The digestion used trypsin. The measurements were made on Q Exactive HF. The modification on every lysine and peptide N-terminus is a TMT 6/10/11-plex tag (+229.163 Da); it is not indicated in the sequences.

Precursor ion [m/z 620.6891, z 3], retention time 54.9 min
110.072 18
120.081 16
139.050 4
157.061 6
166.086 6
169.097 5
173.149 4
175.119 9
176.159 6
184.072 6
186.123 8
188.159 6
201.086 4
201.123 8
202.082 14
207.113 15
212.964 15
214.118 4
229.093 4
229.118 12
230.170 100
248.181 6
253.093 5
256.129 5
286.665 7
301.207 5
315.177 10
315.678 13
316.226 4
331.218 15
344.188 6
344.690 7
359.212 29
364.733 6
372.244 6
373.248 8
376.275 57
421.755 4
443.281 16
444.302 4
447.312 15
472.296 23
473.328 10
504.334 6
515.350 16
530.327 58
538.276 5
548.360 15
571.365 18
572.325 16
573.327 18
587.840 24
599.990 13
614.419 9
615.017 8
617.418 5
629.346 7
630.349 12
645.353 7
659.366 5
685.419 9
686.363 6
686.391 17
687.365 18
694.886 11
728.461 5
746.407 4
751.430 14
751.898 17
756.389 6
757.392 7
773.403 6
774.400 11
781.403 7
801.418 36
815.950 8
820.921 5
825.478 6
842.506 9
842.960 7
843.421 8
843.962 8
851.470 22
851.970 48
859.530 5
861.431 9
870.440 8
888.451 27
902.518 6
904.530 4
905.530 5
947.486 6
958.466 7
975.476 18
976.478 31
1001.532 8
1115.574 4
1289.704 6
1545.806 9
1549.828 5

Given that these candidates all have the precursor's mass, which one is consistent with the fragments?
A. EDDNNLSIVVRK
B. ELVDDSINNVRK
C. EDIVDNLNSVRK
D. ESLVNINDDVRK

ELVDDSINNVRK, option B. b and y ions with a match: 4 for A, 18 for B, 8 for C and 4 for D.

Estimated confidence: 99%
What each peak is: 230.170 (cleaved tag), 316.226 (y3(2+)), 331.218 (a1), 359.212 (b1), 364.733 (y4-17(2+)), 373.248 (y4(2+)), 376.275 (y1), 421.755 (y5-17(2+)), 444.302 (a2), 472.296 (b2), 515.350 (y2-17), 530.327 (y7(2+)), 571.365 (b3), 587.840 (y8(2+)), 614.419 (y3-17), 615.017 (parent-17(3+)), 645.353 (y9(2+)), 686.391 (b4), 694.886 (y10(2+)), 728.461 (y4-17), 751.430 (y11(2+)), 801.418 (b5), 842.506 (y5-17), 859.530 (y5), 870.440 (b6-18), 888.451 (b6), 1001.532 (b7), 1115.574 (b8), 1289.704 (y9)